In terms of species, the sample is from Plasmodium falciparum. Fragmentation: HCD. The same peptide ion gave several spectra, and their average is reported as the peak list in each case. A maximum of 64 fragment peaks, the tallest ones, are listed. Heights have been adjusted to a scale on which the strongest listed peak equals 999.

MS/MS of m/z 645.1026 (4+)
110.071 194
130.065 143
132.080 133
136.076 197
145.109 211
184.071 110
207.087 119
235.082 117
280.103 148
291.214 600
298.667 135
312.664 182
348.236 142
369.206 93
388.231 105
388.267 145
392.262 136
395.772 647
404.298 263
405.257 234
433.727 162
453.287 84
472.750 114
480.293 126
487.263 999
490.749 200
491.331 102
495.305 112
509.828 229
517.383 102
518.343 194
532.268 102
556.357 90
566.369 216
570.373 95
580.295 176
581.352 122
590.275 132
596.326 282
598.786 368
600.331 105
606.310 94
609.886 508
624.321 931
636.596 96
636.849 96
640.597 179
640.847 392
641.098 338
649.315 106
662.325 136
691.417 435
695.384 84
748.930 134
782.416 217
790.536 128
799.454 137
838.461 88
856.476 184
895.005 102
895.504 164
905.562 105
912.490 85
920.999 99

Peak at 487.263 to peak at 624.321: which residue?
The match is histidine (H): gap 137.058, residue mass 137.059.

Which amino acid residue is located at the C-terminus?
K, lysine.

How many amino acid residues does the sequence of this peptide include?
Peptide length = 18 residues.

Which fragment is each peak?
- y1, 291.214
- y2, 405.257
- y3, 518.343
- y4, 790.536
- y4^2+, 395.772
- y5, 905.562
- y5^2+, 453.287
- y6^2+, 509.828
- y7^2+, 566.369
- y8^2+, 609.886
- y9^2+, 691.417
- y10^2+, 748.930
- y11^2+, 799.454
- y12^2+, 856.476
- y13^2+, 920.999
- b3, 487.263
- b4, 624.321
- b4^2+, 312.664
- b5^2+, 369.206
- b6^2+, 433.727
- b7^2+, 490.749
- b9^2+, 598.786
- y2-NH3, 388.231
- y13-NH3^2+, 912.490
- b4-H2O, 606.310
- b8-H2O^2+, 532.268
- b9-NH3^2+, 590.275
- a4, 596.326
- p-H2O^4+, 640.597
- p-NH3^4+, 640.847
- immonium H, 110.071
- immonium Y, 136.076
- tag ion, 145.109
- p-NH3^4+ isotope, 641.098

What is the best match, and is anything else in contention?
[iTRAQ4plex]-LNDHLENTDYSLLDK[iTRAQ4plex]LNK[iTRAQ4plex]
Reliability: 99%